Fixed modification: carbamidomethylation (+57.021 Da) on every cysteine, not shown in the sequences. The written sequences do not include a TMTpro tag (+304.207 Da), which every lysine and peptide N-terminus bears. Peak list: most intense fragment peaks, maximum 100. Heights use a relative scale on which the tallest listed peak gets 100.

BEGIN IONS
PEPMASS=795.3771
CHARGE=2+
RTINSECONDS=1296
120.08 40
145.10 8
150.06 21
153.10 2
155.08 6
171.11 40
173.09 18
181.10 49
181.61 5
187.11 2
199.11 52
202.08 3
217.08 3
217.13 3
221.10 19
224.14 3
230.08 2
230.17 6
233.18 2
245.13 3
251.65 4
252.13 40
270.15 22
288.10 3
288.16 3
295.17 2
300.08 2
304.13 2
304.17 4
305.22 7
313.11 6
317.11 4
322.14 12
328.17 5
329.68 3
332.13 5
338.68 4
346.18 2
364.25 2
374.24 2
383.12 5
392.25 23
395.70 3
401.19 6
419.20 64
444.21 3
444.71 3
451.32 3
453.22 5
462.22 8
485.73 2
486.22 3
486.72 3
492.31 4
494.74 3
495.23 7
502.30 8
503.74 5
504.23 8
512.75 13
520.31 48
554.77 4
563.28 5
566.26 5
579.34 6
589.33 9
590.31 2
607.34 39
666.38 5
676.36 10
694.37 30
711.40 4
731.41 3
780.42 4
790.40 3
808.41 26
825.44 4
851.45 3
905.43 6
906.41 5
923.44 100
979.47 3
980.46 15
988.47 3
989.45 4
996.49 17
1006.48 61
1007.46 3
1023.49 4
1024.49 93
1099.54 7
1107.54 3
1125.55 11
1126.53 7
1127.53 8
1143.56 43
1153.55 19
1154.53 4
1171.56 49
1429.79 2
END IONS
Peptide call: SQSSNDTFPTAM - 0.99
Mods: only the fixed ones
Chemical formula: C60[13C]7H105N15[15N]2O25S
Precursor mass error: +2.1 ppm
Intensity explained: 83%
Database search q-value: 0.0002
Protein match: Fumarate hydratase, mitochondrial (Fh, P97807)
Termini: one end was not made by the enzyme
Residues whose order the peaks leave open: none
Assigned peaks: y1 150.06; y2 221.10; y3 322.14; y4 419.20; y5 566.26; b1 392.25; b2 520.31; b3 607.34; b4 694.37; b5 808.41; b6 923.44; b7 1024.49; b8 1171.56; y3-H2O 304.13; y4-H2O 401.19; b2-H2O 502.30; b3-H2O 589.33; b3-NH3 590.31; b4-H2O 676.36; b5-H2O 790.40; b6-H2O 905.43; b6-NH3 906.41; b7-H2O 1006.48; b7-NH3 1007.46; b8-H2O 1153.55; b8-NH3 1154.53; a1 364.25; a2 492.31; a3 579.34; a4 666.38; a5 780.42; a7 996.49; a8 1143.56; int. TA-CO 145.10; int. TA-H2O 155.08; int. PT-CO 171.11; int. TA 173.09; int. PT-H2O 181.10; int. PT 199.11; int. SN 202.08; int. DT 217.08; int. FP-CO 217.13; int. ND 230.08; int. FP 245.13; int. PTA-H2O 252.13; int. PTA 270.15; int. SND 317.11; int. TFP-H2O 328.17; int. TFP 346.18; immonium F 120.08; whole tag 305.22

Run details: The sample is from Mus musculus. Recorded for this sample: multiplex: pooled TMTpro-16plex channels of mixed experimental conditions. Protein digestion was performed with trypsin. The mass spectrometer used was Orbitrap Eclipse, with HCD as the fragmentation method.